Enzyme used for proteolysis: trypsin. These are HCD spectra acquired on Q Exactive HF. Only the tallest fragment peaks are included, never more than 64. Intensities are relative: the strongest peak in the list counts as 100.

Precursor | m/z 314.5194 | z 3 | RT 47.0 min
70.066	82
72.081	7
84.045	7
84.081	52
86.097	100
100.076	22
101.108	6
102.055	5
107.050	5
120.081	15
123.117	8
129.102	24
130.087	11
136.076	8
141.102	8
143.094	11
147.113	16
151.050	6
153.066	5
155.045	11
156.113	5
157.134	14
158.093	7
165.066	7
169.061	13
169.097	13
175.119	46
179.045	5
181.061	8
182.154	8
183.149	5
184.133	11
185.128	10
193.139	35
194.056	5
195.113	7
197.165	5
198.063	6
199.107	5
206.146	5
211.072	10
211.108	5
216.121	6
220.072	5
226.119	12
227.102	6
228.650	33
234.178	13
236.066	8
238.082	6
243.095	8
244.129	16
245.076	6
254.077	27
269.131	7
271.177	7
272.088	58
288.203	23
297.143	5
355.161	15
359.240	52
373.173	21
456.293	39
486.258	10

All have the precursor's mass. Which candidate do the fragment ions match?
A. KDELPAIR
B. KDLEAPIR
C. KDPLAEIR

KDELPAIR, labeled A. Matches among the b and y ions: 8 for A, 6 for B and 3 for C.

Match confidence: 99%
Labelled peaks: y1 (175.119), y2 (288.203), y3 (359.240), y4 (456.293), y4++ (228.650), b2 (244.129), b3 (373.173), b4 (486.258), y1-NH3 (158.093), y2-NH3 (271.177), b2-H2O (226.119), b2-NH3 (227.102), b3-H2O (355.161), a1 (101.108), internal PA-CO (141.102), internal AI-CO (157.134), internal PA (169.097), internal AI (185.128), internal DE (245.076), immonium P (70.066), immonium E-H2O (84.045), immonium K-NH3 (84.081), immonium L/I (86.097), immonium E (102.055)